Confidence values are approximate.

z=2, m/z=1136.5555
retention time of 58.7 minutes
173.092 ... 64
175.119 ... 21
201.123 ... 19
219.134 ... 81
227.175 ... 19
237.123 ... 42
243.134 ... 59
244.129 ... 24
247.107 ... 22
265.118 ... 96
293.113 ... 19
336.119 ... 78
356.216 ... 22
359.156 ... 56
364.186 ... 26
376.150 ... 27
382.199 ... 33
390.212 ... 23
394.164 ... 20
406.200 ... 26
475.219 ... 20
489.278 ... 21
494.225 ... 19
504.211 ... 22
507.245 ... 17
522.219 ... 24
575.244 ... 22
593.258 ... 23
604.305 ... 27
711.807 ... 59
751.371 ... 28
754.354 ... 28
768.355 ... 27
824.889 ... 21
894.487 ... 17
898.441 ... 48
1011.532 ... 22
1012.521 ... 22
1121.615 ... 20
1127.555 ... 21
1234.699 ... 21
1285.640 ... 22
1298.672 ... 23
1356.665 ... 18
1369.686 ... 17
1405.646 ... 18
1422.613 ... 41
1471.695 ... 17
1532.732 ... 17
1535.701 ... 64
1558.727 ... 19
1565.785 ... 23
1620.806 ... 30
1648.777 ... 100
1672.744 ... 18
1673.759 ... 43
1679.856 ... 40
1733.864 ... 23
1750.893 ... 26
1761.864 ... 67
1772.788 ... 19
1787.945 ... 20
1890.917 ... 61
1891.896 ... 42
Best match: TAADYANSEDLRDIILEYTV - confident
Modifications: none
Precursor mass error: +2.5 ppm
Explained intensity: 65%
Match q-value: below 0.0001
Precursor neutral mass: 2271.096 Da
Assignments: 173.09 [b2]; 201.12 [y2-18]; 219.13 [y2]; 227.18 [internal II]; 237.12 [internal YT-28]; 243.13 [internal LE]; 244.13 [b3]; 247.11 [internal YT-18]; 265.12 [internal YT]; 293.11 [internal EY]; 356.22 [internal ILE]; 359.16 [b4]; 364.19 [y3-18]; 382.20 [y3]; 406.20 [internal LEY]; 494.23 [a5]; 504.21 [b5-18]; 507.25 [internal LEYT]; 522.22 [b5]; 575.24 [b6-18]; 593.26 [b6]; 711.81 [b13^2]; 768.36 [b14^2]; 824.89 [b15^2]; 1121.62 [y9]; 1127.56 [parent-18^2]; 1234.70 [y10]; 1422.61 [b13]; 1535.70 [b14]; 1565.79 [y13]; 1648.78 [b15]; 1679.86 [y14]; 1733.86 [y15-17]; 1750.89 [y15]; 1761.86 [b16]; 1890.92 [b17]

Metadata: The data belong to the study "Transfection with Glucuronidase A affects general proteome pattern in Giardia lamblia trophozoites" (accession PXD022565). In terms of species, the sample is from Giardia duodenalis assemblage B. Trophozoite pellets lysed in 8 M urea, reduced, alkylated, acetone precipitated, trypsin digested; 500 ng injected in triplicate on EASY-nLC 1000 C18 60 min gradient, Q Exactive HF, top-15 data-dependent acquisition. Experimental condition: strain: WBC6; material: trophozoites; genotype: wild type (untransfected); medium: modified TYI-S-33. The digesting enzyme was trypsin. The instrument in this experiment was Q Exactive HF; ions were fragmented by HCD.